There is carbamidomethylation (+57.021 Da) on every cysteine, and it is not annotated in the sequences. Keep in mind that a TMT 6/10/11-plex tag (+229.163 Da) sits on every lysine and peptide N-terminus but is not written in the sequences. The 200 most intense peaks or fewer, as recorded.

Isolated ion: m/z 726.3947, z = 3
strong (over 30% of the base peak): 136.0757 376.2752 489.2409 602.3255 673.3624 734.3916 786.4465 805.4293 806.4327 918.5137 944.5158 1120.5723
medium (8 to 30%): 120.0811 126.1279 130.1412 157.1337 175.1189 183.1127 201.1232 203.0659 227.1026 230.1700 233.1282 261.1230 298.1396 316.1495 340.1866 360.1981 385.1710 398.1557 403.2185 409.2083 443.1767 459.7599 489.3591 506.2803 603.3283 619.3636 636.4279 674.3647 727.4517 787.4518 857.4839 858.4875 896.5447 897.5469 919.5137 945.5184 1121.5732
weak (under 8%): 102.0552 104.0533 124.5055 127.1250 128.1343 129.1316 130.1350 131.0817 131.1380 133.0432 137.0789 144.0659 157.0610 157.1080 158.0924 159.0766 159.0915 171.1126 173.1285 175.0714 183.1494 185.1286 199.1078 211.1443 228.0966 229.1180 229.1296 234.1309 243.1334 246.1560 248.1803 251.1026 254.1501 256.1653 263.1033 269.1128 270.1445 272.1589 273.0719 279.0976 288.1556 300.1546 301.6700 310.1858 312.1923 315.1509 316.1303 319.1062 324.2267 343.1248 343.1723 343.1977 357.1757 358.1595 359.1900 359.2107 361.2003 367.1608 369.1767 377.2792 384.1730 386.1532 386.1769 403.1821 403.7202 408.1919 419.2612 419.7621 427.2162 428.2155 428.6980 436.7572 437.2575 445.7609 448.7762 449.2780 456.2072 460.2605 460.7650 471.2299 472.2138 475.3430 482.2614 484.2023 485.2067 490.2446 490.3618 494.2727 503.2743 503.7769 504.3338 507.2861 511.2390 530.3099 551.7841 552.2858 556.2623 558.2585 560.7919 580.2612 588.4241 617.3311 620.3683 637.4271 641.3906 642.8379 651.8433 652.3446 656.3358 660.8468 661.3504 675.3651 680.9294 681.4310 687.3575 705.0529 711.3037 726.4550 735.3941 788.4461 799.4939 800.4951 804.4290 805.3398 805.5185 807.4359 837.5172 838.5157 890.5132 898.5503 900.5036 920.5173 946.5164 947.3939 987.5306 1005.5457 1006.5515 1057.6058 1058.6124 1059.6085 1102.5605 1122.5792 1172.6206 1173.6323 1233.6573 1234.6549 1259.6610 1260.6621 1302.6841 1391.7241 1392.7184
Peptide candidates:
  EFLN[Deamidated]AISDISALAIENAR (confidence 0.99)
Molecular formula: C93[13C]4H158N23[15N]O32
Precursor error: +2.0 ppm
Residues whose order the peaks leave open: none
Marked peaks:
- 175.1189: y(1)
- 246.1560: y(2)
- 360.1981: y(3)
- 489.2409: y(4)
- 602.3255: y(5)
- 301.6700: y(5)++
- 673.3624: y(6)
- 786.4465: y(7)
- 857.4839: y(8)
- 944.5158: y(9)
- 1057.6058: y(10)
- 1172.6206: y(11)
- 1259.6610: y(12)
- 359.2107: b(1)
- 506.2803: b(2)
- 619.3636: b(3)
- 734.3916: b(4)
- 805.4293: b(5)
- 918.5137: b(6)
- 1005.5457: b(7)
- 1120.5723: b(8)
- 1233.6573: b(9)
- 1391.7241: b(11)
- 157.1080: y(1)-H2O
- 158.0924: y(1)-NH3
- 229.1296: y(2)-NH3
- 343.1723: y(3)-NH3
- 471.2299: y(4)-H2O
- 472.2138: y(4)-NH3
- 656.3358: y(6)-NH3
- 900.5036: b(6)-H2O
- 987.5306: b(7)-H2O
- 1102.5605: b(8)-H2O
- 1302.6841: b(10)-H2O
- 890.5132: a(6)
- 131.0817: SA-CO internal
- 157.1337: AI-CO internal
- 159.0766: SA internal
- 173.1285: IS-CO internal
- 175.0714: SD-CO internal
- 183.1127: IS-H2O internal
- 185.1286: AI internal
- 201.1232: IS internal
- 203.0659: SD internal
- 229.1180: LN[Deamidated] internal
- 243.1334: IE internal
- 254.1501: AIS-H2O internal
- 256.1653: ALA internal
- 272.1589: AIS internal
- 298.1396: ISD-H2O internal
- 300.1546: LN[Deamidated]A internal
- 316.1495: ISD internal
- 343.1977: SALA internal
- 357.1757: IEN internal
- 403.1821: SDIS internal
- 428.2155: AIEN internal
- 102.0552: Imm-E
- 120.0811: Imm-F
- 230.1700: cleaved tag
- 126.1279: reporter
- 127.1250: reporter
- 128.1343: reporter
- 129.1316: reporter
- 130.1350: reporter
- 130.1412: reporter
- 131.1380: reporter
- 361.2003: y(3) M+1
- 490.2446: y(4) M+1
- 507.2861: b(2) M+1
- 603.3283: y(5) M+1
- 620.3683: b(3) M+1
- 674.3647: y(6) M+1
- 675.3651: y(6) M+2
- 735.3941: b(4) M+1
- 787.4518: y(7) M+1
- 806.4327: b(5) M+1
- 807.4359: b(5) M+2
- 858.4875: y(8) M+1
- 919.5137: b(6) M+1
- 920.5173: b(6) M+2
- 945.5184: y(9) M+1
- 946.5164: y(9) M+2
- 1006.5515: b(7) M+1
- 1058.6124: y(10) M+1
- 1121.5732: b(8) M+1
- 1122.5792: b(8) M+2
- 1173.6323: y(11) M+1
- 1234.6549: b(9) M+1
- 1260.6621: y(12) M+1
- 1392.7184: b(11) M+1

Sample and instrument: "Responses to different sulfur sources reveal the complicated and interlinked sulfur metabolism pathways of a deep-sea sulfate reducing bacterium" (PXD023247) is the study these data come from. The biological source of the sample is Oceanidesulfovibrio marinus. Sample details: run type: fraction series; strain: CS1; material: cells. Cleaved with trypsin. Recorded with HCD fragmentation (instrument: Q Exactive Plus).